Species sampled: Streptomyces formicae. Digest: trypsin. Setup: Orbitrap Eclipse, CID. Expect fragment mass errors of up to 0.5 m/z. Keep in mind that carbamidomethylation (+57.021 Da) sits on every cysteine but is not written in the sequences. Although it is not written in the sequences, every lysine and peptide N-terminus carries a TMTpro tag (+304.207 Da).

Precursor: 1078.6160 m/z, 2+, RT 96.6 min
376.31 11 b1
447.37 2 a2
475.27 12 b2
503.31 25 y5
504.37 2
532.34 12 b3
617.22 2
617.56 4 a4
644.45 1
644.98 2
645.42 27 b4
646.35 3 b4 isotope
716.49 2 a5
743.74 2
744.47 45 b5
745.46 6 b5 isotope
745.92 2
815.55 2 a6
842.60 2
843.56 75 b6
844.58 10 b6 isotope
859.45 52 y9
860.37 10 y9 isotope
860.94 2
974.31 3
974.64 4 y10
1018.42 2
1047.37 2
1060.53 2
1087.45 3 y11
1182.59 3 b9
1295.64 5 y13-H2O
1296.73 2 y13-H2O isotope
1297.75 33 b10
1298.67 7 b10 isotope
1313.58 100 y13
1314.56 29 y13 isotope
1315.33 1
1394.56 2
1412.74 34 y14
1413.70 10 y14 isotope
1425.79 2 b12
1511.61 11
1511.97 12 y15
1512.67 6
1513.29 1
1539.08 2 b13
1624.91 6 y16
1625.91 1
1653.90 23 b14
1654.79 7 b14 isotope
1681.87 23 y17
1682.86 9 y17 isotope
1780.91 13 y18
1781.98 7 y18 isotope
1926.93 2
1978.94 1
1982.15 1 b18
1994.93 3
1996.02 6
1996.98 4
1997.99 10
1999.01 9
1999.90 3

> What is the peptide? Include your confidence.
AVGLVVPELDGALDGSALR (99%)

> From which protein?
NAD-dependent glyceraldehyde-3-phosphate dehydrogenase (KY5_7208, A0A291QL37), residues 218 to 236.

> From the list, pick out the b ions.
b1, b2, b3, b4, b5, b6, b9, b10, b12, b13, b14 and b18.

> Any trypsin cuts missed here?
None.